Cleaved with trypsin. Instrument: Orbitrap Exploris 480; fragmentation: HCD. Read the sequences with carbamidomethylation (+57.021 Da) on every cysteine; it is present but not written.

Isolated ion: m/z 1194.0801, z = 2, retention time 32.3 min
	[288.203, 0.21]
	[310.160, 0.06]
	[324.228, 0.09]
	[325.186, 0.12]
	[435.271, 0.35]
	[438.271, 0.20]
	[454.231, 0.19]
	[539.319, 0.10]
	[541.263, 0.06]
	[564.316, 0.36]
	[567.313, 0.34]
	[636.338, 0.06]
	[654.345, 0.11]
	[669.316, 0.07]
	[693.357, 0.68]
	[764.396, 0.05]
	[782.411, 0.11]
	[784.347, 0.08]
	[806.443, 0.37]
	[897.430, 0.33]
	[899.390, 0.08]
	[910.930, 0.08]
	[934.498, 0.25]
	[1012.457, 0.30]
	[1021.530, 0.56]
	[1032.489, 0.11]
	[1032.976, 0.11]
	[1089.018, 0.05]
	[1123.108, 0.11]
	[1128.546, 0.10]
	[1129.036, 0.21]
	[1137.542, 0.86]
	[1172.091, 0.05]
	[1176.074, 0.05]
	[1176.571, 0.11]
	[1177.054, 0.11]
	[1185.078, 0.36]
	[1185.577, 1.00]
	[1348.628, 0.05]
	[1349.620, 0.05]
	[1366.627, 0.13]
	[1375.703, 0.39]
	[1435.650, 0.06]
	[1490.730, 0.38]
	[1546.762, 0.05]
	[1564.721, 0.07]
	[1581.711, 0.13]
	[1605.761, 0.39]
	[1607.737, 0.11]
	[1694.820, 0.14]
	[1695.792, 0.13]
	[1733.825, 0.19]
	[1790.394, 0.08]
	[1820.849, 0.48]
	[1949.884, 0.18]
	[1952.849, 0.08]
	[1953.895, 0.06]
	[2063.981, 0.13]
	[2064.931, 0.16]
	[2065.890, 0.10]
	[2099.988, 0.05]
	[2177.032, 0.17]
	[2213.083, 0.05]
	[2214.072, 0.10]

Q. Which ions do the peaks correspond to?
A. 288.20 = y2, 435.27 = y3, 564.32 = y4, 693.36 = y5, 806.44 = y6, 934.50 = y7, 1021.53 = y8, 1375.70 = y9, 1490.73 = y10, 1605.76 = y11, 1733.83 = y12, 1820.85 = y13, 910.93 = y13^2+, 1949.88 = y14, 2177.03 = y16, 1089.02 = y16^2+, 1137.54 = y17^2+, 324.23 = b3, 438.27 = b4, 567.31 = b5, 654.35 = b6, 782.41 = b7, 897.43 = b8, 1012.46 = b9, 1366.63 = b10, 1581.71 = b12, 1694.82 = b13, 1128.55 = y17-18^2+, 1129.04 = y17-17^2+, 636.34 = b6-18, 764.40 = b7-18, 1348.63 = b10-18, 1349.62 = b10-17, 1435.65 = b11-18, 539.32 = a5, 1185.08 = precursor-18^2+, 1185.58 = precursor-17^2+, 325.19 = int(PLN), 454.23 = int(PLNE), 541.26 = int(PLNES), 669.32 = int(PLNESQ)

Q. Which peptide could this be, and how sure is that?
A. IPLNESQDDK[Biotin]SQIEEFIR (0.90)

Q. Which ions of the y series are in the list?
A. y2, y3, y4, y5, y6, y7, y8, y9, y10, y11, y12, y13, y14, y16 and y17.

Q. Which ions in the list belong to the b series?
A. b3, b4, b5, b6, b7, b8, b9, b10, b12 and b13.

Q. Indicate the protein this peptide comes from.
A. 4-hydroxyphenylpyruvate dioxygenase (hppD, A0A7Y4IEA7), residues 215 to 232; number of other genes with the same peptide: 1.

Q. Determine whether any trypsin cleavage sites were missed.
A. No missed cleavages.